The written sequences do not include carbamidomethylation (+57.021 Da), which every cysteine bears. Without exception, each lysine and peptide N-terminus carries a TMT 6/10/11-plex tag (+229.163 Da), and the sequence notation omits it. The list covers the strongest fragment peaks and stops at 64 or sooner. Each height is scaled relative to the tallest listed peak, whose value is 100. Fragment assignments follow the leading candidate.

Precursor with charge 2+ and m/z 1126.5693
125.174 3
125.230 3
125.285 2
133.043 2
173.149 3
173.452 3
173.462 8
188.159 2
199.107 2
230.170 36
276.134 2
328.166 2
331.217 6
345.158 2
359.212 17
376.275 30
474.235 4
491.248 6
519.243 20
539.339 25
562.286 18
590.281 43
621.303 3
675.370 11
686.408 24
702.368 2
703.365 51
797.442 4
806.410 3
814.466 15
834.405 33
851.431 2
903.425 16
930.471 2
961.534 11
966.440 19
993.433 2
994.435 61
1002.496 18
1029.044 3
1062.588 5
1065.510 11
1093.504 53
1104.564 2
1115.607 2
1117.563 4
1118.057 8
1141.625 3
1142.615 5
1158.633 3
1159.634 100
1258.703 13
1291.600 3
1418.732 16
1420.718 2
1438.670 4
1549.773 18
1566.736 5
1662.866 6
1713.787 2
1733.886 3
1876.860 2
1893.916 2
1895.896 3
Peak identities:
y1+ +K 376.275
y2+ +Y 539.339
y3+ +F 686.408
y4+ +Q 814.466
y5+ +F 961.534
y6+ +T 1062.588
y7+ +P 1159.634
y8+ +V 1258.703
y9+ +C 1418.732
y10+ +M 1549.773
y11+ +I 1662.866
y12+ +A 1733.886
y13+ +C 1893.916
b1+ +E 359.212
b2+ +C 519.243
b3+ +A 590.281
b4+ +I 703.365
b5+ +M 834.405
b6+ +C 994.435
b7+ +V 1093.504
b9+ +PT 1291.600
b10+ +F 1438.670
b11+ +Q 1566.736
b12+ +F 1713.787
b13+ +Y 1876.860
y4-NH3+ 797.442
y7-H2O+ 1141.625
y7-NH3+ 1142.615
a1+ 331.217
a2+ 491.248
a3+ 562.286
a4+ 675.370
a5+ 806.410
a6+ 966.440
a7+ 1065.510
precursor-H2O++ 1117.563
precursor-NH3++ 1118.057
int PT 199.107
int FQ 276.134
int CAI 345.158
int PTFQ 474.235
int PTFQF 621.303
immonium C(cam) 133.043
cleaved tag 230.170
Top candidate: ECAIMCVPTFQFYK - 99%
Theoretical neutral mass: 2251.1245 Da | Mass error: -0.2 ppm | Bonds covered: 13 of 13 | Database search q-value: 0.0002 | Protein: Thioredoxin domain-containing protein 2 (TXNDC2, Q86VQ3) | Organism: Homo sapiens | Precursor neutral mass: 2251.124 Da | Residues the ladder does not order: none

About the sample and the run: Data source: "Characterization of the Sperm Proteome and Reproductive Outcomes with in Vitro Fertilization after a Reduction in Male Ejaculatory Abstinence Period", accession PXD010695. organism=Homo sapiens. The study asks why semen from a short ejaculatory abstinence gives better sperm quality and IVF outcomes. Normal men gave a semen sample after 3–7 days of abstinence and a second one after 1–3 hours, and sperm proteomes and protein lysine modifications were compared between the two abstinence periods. Sample conditions: material: sperm from semen; clinical group: normal. Proteolysis: trypsin. Instrument: Orbitrap Fusion (fragmentation by HCD).